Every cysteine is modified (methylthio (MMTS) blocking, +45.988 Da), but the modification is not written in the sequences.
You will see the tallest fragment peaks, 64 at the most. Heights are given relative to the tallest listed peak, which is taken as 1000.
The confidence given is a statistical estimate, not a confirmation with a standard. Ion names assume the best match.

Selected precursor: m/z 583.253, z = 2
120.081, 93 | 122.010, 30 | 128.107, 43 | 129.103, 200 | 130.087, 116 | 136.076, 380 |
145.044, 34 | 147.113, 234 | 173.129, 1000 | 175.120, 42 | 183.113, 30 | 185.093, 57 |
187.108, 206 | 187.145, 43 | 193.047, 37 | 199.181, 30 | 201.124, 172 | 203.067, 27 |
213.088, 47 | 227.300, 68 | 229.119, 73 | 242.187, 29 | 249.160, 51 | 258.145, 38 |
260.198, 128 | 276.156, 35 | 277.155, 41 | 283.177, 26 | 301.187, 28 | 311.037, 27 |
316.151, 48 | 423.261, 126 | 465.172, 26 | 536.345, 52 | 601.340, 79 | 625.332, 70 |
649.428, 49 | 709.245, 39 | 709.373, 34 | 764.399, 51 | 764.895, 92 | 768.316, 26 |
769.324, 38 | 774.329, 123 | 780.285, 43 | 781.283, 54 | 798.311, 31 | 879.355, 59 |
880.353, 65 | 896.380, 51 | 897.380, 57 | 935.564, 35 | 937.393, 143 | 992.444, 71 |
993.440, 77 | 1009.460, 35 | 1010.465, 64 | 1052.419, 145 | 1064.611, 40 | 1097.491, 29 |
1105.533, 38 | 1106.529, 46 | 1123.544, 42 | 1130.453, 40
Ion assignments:
mz,ion
175.12,y1+ +R
625.33,y5+
774.33,y6+ +C
937.39,y7+ +Y
1052.42,y8+ +D
229.12,b2+ +ID
201.12,a2+
136.08,imm(Y)
Hits:
  IDYCSYTVR (99%)
Mods: only the fixed ones | Monoisotopic mass: 1164.4944 Da | Explained intensity: 21% | Cleavages seen: 5 of 8 | Protein: Small ribosomal subunit protein uS3c (rps3, P56798) | Position in protein: 193-201 | Taxon: Arabidopsis thaliana | Measured neutral mass: 1164.491 Da | Order taken from the database: S5-V8

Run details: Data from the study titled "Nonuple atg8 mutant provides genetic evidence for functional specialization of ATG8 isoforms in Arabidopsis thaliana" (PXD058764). Sample organism: Arabidopsis thaliana. The sample: strain: Col-0; material: seedlings, 7-day-old; extract: streptavidin pull-down of biotinylated proteins, on-bead trypsin digest. The digesting enzyme was trypsin. The instrument was Orbitrap Exploris 480, and the fragmentation method was HCD.